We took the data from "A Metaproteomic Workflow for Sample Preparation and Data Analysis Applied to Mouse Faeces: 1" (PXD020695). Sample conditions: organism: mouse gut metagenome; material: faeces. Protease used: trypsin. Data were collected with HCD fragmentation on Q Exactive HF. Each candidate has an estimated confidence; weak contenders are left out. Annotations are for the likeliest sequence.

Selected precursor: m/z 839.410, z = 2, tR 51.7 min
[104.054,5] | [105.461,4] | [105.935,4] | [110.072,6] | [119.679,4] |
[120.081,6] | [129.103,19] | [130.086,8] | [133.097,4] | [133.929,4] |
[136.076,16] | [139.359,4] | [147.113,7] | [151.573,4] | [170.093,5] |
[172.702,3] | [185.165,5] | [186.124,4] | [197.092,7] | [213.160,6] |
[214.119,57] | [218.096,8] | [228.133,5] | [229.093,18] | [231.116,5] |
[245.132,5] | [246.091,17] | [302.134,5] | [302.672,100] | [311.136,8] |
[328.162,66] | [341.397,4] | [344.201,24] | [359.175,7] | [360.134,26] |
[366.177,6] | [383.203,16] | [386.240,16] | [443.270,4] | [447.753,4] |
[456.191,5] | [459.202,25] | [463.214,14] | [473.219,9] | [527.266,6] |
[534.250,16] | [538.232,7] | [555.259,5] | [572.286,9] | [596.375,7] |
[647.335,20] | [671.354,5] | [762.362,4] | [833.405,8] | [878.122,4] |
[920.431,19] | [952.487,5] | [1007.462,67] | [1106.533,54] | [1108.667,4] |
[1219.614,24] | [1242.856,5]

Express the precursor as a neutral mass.
1676.805 Da, found by subtracting 1.00728 from the m/z and multiplying the difference by 2.

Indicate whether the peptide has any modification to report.
The answer is no.

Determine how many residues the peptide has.
Number of residues: 16.

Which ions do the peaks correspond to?
147.113: y1 +K, 463.214: y4 +NSD, 534.250: y5 +A, 647.335: y6 +L, 762.362: y7 +D, 833.405: y8 +A, 920.431: y9 +S, 1007.462: y10 +S, 1106.533: y11 +V, 1219.614: y12 +I, 214.119: b2 +VN, 328.162: b3 +N, 459.202: b4 +M, 572.286: b5 +I, 671.354: b6 +V, 129.103: y1-18, 130.086: y1-17, 197.092: b2-17, 311.136: b3-17, 555.259: b5-17, 186.124: a2, 185.165: IV-28 internal, 213.160: IV internal, 218.096: NM-28 internal, 229.093: NN internal, 245.132: MI internal, 246.091: NM internal, 344.201: MIV internal, 359.175: NMI internal, 360.134: NNM internal, 473.219: NNMI internal, 104.054: imm M

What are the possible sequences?
VNNMIVSSADLANSDK
Certainty: confident, 99%
Not ruled out: none

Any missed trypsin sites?
No missed cleavages.

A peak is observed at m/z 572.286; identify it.
It is b5 at m/z 572.286: the first 5 residues (VNNMI), charge 1+.

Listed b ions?
b2, b3, b4, b5 and b6.

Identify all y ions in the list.
y1, y4, y5, y6, y7, y8, y9, y10, y11 and y12.